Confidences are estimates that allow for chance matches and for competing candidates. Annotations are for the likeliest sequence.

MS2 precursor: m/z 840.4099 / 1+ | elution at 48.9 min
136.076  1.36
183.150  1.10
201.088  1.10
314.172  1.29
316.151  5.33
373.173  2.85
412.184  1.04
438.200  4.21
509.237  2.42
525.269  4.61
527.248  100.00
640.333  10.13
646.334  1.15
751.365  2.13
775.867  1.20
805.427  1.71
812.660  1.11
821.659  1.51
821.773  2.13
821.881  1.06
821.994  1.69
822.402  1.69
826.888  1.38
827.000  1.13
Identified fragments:
m/z 527.25: y6
m/z 640.33: y7
m/z 316.15: y3
m/z 525.27: b6
m/z 438.20: PGGPE internal
m/z 373.17: y4
m/z 509.24: y6-H2O
m/z 751.37: b8
m/z 822.40: precursor-H2O
m/z 314.17: b3
m/z 201.09: b2
m/z 412.18: y5-H2O
Top candidate: AEIPGGPEA, very strong
Precursor mass error: +0.1 ppm
Cleavages seen: 5 of 8
Source protein: Neuroendocrine convertase 1 (PCSK1, P29120)
Organism: Homo sapiens
Observed mass: 839.403 Da
Residues whose order the peaks leave open: A1-E2, P4-G5, P7-E8

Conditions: organism=Homo sapiens. The sample: strain: ECN90 beta-cell line; material: pancreatic beta cells; treatment: interferon-alpha; fraction: even HPLC fractions pool. Sample preparation did not include digestion with a protease. Instrument: Q Exactive HF.